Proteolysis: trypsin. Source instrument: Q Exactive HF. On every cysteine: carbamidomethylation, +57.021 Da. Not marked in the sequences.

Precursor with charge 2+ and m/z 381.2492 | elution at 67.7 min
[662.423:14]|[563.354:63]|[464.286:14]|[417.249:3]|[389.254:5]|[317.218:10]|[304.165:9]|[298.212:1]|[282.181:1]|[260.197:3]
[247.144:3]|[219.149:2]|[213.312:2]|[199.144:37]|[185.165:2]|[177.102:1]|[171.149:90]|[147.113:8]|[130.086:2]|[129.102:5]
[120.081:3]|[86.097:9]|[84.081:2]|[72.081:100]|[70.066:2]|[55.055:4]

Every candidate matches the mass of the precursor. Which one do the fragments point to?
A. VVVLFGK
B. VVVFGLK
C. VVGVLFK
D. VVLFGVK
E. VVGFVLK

B = VVVFGLK. The number of matched b and y ions is 7 for A, 9 for B, 5 for C, 5 for D and 6 for E.

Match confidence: 0.99
Peaks accounted for:
imm V	72.08
imm K-NH3	84.08
imm L/I	86.10
imm F	120.08
y1-H2O	129.10
y1-NH3	130.09
y1	147.11
a2	171.15
b2	199.14
int VF-CO	219.15
int VF	247.14
y2	260.20
y5++	282.18
b3	298.21
int VFG	304.17
y3	317.22
int VFGL	417.25
y4	464.29
y5	563.35
y6	662.42